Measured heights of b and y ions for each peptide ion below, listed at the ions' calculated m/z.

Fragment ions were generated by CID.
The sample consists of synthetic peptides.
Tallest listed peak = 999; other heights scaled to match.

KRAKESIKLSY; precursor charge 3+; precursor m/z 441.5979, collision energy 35
143.105=1 b(2)^2
178.624=6 b(3)^2
182.081=277 y(1)
242.671=107 b(4)^2
255.650=2 y(4)^2
269.113=193 y(2)
285.203=30 b(2)
312.192=18 y(5)^2
350.709=67 b(6)^2
356.240=108 b(3)
407.251=106 b(7)^2
471.298=189 b(8)^2
484.277=184 y(8)^2
484.335=184 b(4)
510.292=380 y(4)
519.795=333 y(9)^2
527.840=453 b(9)^2
571.356=999 b(10)^2
597.846=57 y(10)^2
613.378=29 b(5)
623.376=88 y(5)
700.410=5 b(6)
710.408=172 y(6)
813.494=38 b(7)
839.451=35 y(7)
941.589=3 b(8)
967.546=2 y(8)
1038.583=1 y(9)

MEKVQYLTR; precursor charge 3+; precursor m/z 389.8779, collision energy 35
175.119=40 y(1)
195.096=10 b(3)^2
195.129=10 y(3)^2
261.090=63 b(2)
276.167=106 y(2)
308.660=8 b(5)^2
340.690=8 y(5)^2
389.185=1 b(3)
389.251=1 y(3)
390.191=1 b(6)^2
390.224=1 y(6)^2
446.733=19 b(7)^2
454.272=363 y(7)^2
488.254=15 b(4)
497.257=24 b(8)^2
518.793=999 y(8)^2
552.314=157 y(4)
616.312=15 b(5)
680.373=27 y(5)
779.376=45 b(6)
779.441=45 y(6)

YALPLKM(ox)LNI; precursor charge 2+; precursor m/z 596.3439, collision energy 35
235.108=305 b(2)
246.145=65 y(2)
317.683=1 y(5)^2
348.192=348 b(3)
359.229=10 y(3)
374.225=5 y(6)^2
417.233=8 b(7)^2
422.752=373 y(7)^2
445.245=21 b(4)
473.775=36 b(8)^2
479.294=465 y(8)^2
506.264=21 y(4)
514.812=6 y(9)^2
530.797=503 b(9)^2
558.329=58 b(5)
634.359=42 y(5)
686.424=12 b(6)
747.443=25 y(6)
833.459=24 b(7)
844.496=999 y(7)
946.543=186 b(8)
957.580=56 y(8)
1028.617=3 y(9)
1060.586=62 b(9)